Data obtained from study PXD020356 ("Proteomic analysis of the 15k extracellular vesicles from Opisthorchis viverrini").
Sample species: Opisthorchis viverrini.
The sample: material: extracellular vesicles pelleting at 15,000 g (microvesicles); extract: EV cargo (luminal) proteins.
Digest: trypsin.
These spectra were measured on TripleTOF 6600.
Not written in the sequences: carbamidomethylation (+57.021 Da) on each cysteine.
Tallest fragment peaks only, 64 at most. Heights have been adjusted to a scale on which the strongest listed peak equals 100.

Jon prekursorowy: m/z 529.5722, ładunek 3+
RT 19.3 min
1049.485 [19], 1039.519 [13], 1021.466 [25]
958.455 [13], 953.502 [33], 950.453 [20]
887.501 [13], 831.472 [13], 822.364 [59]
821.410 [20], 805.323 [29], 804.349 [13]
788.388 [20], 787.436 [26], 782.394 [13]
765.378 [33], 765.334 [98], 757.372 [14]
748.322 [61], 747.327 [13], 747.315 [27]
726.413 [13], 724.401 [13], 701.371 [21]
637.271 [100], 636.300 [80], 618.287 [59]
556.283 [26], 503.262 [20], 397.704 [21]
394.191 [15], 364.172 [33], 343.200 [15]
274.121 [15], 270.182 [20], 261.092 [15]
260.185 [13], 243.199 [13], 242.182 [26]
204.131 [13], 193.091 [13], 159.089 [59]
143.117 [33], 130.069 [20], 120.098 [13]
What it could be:
- KYEQSWQCICGK (90%)
Mods: only the fixed ones | Elemental formula: C68H103N19O21S2 | Explained intensity: 48% | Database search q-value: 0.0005
Ions assigned: 159.089 is Imm-W | 204.131 is y2 | 274.121 is internal CI | 364.172 is y3 | 618.287 is b5-18 | 636.300 is b5 | 637.271 is y5 | 748.322 is y6-17 | 765.334 is y6 | 822.364 is b6 | 950.453 is b7